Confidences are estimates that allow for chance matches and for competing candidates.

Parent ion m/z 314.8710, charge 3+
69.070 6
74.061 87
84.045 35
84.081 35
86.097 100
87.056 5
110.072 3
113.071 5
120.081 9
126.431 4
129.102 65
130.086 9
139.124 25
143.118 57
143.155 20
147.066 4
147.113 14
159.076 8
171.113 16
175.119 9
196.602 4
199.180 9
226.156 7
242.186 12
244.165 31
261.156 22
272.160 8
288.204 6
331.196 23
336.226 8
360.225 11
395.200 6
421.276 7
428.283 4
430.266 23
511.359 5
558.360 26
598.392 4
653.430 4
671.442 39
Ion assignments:
y1: 147.113
y1^2: 74.061
y2: 244.165
y3: 331.196
y4: 430.266
y5: 558.360
y6: 671.442
y6^2: 336.226
y8^2: 421.276
b2: 159.076
b3: 272.160
y1-18: 129.102
y1-17: 130.086
y2-18: 226.156
y6-18: 653.430
internal GI-28: 143.118
internal GI: 171.113
internal LK: 242.186
internal LKVS: 428.283
immonium K-17: 84.081
immonium L/I: 86.097
Shortlist: {"TGILKVSPK": 0.99}
Modified residues: none | Molecular formula: C43H79N11O12 | Monoisotopic mass: 941.5910 Da | Bonds covered: 8 of 8 | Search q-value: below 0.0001 | Protein: 4-aminobutyrate aminotransferase (SMACR_01953, A0A8S8ZN27) | Residues: 161-169 | Neutral mass: 941.591 Da

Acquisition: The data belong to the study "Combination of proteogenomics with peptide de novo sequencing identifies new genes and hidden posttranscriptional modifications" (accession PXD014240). The analysed material came from Sordaria macrospora. The sample: strain: R19027 (wild type); genotype: wild type; genome: PRJNA391581; material: mycelium; time: 7 days; medium: BMM liquid medium; method: trypsin digestion, pH 8. Proteins were proteolysed with trypsin.